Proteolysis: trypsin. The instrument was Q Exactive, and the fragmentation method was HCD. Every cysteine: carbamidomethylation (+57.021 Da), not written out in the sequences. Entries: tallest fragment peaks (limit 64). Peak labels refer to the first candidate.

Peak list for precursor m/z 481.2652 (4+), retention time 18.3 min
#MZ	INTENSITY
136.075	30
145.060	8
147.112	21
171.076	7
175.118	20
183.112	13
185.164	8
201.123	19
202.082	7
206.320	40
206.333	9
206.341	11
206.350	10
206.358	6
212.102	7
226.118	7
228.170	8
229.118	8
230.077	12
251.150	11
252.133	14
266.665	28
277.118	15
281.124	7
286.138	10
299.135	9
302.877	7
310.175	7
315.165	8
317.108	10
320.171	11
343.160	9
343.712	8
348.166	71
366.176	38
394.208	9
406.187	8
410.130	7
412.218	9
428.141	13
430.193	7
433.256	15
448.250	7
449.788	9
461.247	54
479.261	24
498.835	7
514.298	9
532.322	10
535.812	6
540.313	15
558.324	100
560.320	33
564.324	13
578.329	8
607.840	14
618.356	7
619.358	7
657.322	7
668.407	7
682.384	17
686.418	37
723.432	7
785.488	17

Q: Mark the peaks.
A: {"558.324": "y6", "686.418": "y7", "147.112": "y1", "785.488": "y8", "540.313": "y6-H2O", "607.840": "y13 2+", "564.324": "y12 2+", "183.112": "a2", "230.077": "int(GGD)", "286.138": "int(GDL)", "317.108": "int(SGGD)", "412.218": "int(PGGSL)", "343.160": "int(GGDL)", "449.788": "y9 2+", "299.135": "int(PGGS)", "315.165": "int(GGSL)", "343.712": "y7 2+", "448.250": "y14 3+", "668.407": "y7-H2O", "202.082": "int(SGG)", "212.102": "int(PGG)", "535.812": "y11 2+"}

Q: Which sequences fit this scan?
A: (-17.03)-QVQLQQSGGDLVKPGGSLK (99%)

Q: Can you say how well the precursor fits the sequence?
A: m/z (calc) = 481.2640; error = +2.5 ppm.

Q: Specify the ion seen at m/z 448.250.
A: m/z 448.250 is y14 3+: the last 14 residues (QSGGDLVKPGGSLK), charge 3+.